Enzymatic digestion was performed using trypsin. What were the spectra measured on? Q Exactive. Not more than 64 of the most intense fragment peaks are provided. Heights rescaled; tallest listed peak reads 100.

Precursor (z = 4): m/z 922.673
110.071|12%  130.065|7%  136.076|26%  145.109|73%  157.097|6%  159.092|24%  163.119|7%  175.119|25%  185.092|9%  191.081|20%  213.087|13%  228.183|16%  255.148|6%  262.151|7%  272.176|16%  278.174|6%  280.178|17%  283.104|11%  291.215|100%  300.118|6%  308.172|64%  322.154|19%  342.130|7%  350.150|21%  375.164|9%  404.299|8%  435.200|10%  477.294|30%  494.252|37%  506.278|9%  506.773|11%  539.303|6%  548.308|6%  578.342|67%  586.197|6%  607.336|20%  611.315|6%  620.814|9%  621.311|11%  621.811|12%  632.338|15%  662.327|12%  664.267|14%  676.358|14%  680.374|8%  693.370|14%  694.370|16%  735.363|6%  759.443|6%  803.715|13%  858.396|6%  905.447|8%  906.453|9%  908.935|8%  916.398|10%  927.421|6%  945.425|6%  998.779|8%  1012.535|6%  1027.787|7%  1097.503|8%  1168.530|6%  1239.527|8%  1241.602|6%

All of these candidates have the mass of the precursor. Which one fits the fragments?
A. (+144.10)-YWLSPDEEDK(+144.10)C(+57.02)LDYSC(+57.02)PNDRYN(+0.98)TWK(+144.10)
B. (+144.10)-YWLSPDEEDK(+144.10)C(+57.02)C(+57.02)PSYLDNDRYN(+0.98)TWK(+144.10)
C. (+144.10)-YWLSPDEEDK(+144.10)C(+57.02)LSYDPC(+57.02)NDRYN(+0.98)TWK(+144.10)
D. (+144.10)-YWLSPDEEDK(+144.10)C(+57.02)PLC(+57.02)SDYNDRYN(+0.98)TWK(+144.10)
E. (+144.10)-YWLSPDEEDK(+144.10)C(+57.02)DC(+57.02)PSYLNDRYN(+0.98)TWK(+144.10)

B - (+144.10)-YWLSPDEEDK(+144.10)C(+57.02)C(+57.02)PSYLDNDRYN(+0.98)TWK(+144.10).

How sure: firm
What each peak is: 291.215 (y1), 477.294 (y2), 578.342 (y3), 693.370 (y4), 1012.535 (y6), 506.773 (y6++), 1241.602 (y8), 621.311 (y8++), 735.363 (y10++), 908.935 (y13++), 803.715 (y16+++), 998.779 (y21+++), 1027.787 (y22+++), 308.172 (b1), 494.252 (b2), 607.336 (b3), 694.370 (b4), 906.453 (b6), 676.358 (b4-H2O), 280.178 (a1), 157.097 (int. SP-CO), 185.092 (int. SP), 213.087 (int. PD), 300.118 (int. SPD), 342.130 (int. PDE), 435.200 (int. DRY), 586.197 (int. PDEED), 858.396 (int. PDEEDK(+144.10)), 136.076 (imm. Y), 159.092 (imm. W), 145.109 (intact tag), 621.811 (y8++ iso1)